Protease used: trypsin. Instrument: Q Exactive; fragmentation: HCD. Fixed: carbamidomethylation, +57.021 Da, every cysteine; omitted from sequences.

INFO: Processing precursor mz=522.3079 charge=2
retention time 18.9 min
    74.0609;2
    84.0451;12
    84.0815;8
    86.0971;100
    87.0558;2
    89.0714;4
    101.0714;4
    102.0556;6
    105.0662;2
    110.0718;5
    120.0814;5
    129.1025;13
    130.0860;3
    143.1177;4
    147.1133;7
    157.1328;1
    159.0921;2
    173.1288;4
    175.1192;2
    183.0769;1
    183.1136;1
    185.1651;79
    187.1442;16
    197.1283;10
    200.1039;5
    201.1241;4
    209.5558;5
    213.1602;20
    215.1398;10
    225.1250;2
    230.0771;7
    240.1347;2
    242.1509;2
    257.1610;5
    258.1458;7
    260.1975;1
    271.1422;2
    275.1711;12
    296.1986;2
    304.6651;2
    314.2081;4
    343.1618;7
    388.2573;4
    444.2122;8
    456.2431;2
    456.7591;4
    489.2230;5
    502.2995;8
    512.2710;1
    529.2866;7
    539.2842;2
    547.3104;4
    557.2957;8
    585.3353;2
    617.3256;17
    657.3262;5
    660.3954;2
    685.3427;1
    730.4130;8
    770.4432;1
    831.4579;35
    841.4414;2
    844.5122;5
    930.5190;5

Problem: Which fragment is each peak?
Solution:
y1 +K: 147.11
y2 +Q: 275.17
y3 +I: 388.26
y4 +N: 502.30
y5 +D: 617.33
y6 +I: 730.41
y7 +T: 831.46
y8 +V: 930.52
b2 +LV: 213.16
b3 +T: 314.21
y1-H2O: 129.10
y1-NH3: 130.09
y2-H2O: 257.16
y2-NH3: 258.15
y8-H2O 2+: 456.76
b3-H2O: 296.20
a2: 185.17
int VT-CO: 173.13
int VT-H2O: 183.11
int TI-CO: 187.14
int TI-H2O: 197.13
int VT: 201.12
int TI: 215.14
int DN: 230.08
int IQ: 242.15
int IDN: 343.16
int TIDN: 444.21
int IDNI: 456.24
T immonium: 74.06
Q-NH3 immonium: 84.05
K-NH3 immonium: 84.08
L/I immonium: 86.10
N immonium: 87.06
Q immonium: 101.07

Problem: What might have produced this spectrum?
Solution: LVTIDNIQK (0.99)

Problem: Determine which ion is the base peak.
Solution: m/z 86.0971 is labelled L/I immonium, which refers to the immonium ion of leucine or isoleucine.